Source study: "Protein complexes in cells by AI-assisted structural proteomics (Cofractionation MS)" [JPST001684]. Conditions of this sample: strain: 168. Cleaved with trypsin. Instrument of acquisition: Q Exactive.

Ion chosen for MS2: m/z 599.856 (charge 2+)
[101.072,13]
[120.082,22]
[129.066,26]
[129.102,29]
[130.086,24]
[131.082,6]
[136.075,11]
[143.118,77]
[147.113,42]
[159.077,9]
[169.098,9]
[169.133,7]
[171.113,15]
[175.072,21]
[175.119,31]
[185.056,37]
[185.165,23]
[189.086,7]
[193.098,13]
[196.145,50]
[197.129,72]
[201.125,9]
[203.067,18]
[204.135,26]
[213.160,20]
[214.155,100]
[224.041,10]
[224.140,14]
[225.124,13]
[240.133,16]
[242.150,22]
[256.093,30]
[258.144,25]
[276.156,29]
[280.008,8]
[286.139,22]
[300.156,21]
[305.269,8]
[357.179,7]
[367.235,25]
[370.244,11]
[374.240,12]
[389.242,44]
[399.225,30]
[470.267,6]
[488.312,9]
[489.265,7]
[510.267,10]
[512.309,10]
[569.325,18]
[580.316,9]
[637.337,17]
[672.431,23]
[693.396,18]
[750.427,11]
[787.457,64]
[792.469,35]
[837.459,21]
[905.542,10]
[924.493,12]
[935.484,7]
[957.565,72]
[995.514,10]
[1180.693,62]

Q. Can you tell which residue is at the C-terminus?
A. Lysine (K).

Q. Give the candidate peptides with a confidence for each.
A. {"QIGIDALVIEK": 0.99}

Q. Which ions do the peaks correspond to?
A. a(2) 214.16, y(9) 957.57, y(7) 787.46, y(3) 389.24, y(1) 147.11, b(8)-H2O 792.47, internal IGID 399.23, y(1)-H2O 129.10, y(2) 276.16, y(2)-H2O 258.14, y(1)-NH3 130.09, y(6) 672.43, b(2) 242.15, internal GID 286.14, internal IDA 300.16, b(7)-H2O 693.40, b(2)-H2O 224.14, b(2)-NH3 225.12, a(1) 101.07, b(9)-H2O 905.54, y(4) 488.31, b(6)-H2O 580.32, internal GIDA 357.18

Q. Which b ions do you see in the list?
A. b2.